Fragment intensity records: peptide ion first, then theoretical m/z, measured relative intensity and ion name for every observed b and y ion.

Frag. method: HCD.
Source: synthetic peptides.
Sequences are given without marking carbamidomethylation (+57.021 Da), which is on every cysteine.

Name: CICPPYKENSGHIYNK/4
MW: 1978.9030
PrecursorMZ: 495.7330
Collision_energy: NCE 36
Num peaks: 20
147.113 76 y1
261.156 72 y2
274.122 55 b2
337.685 20 y5++
424.219 78 y3
434.153 37 b3
483.909 36 y12+++
516.260 81 y13+++
537.303 44 y4
569.603 8 y14+++
595.302 49 y10++
674.362 12 y5
676.833 24 y11++
725.360 100 y12++
731.383 24 y6
773.886 44 y13++
818.416 11 y7
932.458 10 y8
1061.501 28 y9
1189.596 21 y10

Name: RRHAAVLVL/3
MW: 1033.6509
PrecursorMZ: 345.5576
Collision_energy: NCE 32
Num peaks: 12
132.102 50 y1
225.638 2 b3++
231.170 4 y2
261.156 10 b4++
296.675 70 b5++
313.210 5 b2
346.209 100 b6++
402.751 56 b7++
452.285 2 b8++
592.343 12 b5
691.411 25 b6
804.495 7 b7

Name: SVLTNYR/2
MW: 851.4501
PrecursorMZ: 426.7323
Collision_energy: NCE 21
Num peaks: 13
175.119 1 y1
187.108 42 b2
277.140 1 y4++
300.192 5 b3
333.682 18 y5++
338.182 2 y2
383.216 1 y6++
401.239 1 b4
452.225 8 y3
553.273 34 y4
666.357 100 y5
678.346 1 b6
765.425 1 y6

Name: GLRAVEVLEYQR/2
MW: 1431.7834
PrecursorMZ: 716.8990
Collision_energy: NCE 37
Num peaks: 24
171.113 36 b2
175.119 94 y1
303.178 14 y2
327.214 43 b3
363.219 6 b7++
398.251 8 b4
419.761 2 b8++
466.241 65 y3
484.282 4 b9++
497.319 6 b5
595.283 19 y4
626.362 63 b6
631.846 9 y10++
688.388 4 y11++
708.367 46 y5
725.430 56 b7
807.436 51 y6
838.515 43 b8
936.479 70 y7
967.557 100 b9
1035.547 44 y8
1106.584 75 y9
1130.620 16 b10
1258.679 10 b11